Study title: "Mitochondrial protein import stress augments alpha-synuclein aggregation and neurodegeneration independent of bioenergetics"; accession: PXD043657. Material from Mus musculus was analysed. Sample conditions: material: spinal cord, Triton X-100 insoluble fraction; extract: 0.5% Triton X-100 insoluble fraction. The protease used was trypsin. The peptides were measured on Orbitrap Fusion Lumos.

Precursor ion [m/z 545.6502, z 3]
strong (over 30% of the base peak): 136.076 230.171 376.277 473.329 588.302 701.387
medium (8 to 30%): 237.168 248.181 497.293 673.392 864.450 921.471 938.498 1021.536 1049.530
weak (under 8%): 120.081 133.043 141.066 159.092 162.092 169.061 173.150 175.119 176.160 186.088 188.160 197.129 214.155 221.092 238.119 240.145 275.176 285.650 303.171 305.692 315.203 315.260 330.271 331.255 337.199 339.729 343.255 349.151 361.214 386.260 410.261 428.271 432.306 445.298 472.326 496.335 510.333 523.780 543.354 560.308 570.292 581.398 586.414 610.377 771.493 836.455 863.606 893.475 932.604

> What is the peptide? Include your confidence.
[TMT6plex]-PTC[Carbamidomethyl]LYGQLPK[TMT6plex], 0.99

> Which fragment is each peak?
133.043 = immonium C(cam); 136.076 = immonium Y; 186.088 = int GQ; 221.092 = int YG; 230.171 = cleaved tag; 237.168 = y2++; 349.151 = int YGQ; 376.277 = y1; 410.261 = b2-H2O; 428.271 = b2; 473.329 = y2; 560.308 = a3; 570.292 = b3-H2O; 586.414 = y3; 588.302 = b3; 673.392 = a4; 701.387 = b4; 771.493 = y5; 836.455 = a5; 864.450 = b5; 893.475 = a6; 921.471 = b6; 1021.536 = a7; 1049.530 = b7

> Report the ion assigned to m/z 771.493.
m/z 771.493 is identified as y5, representing the last 5 residues (GQLPK), charge 1+.

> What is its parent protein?
Glutathione S-transferase P 2 (Gstp2, P46425), residues 46 to 55; number of other genes with the same peptide: 1.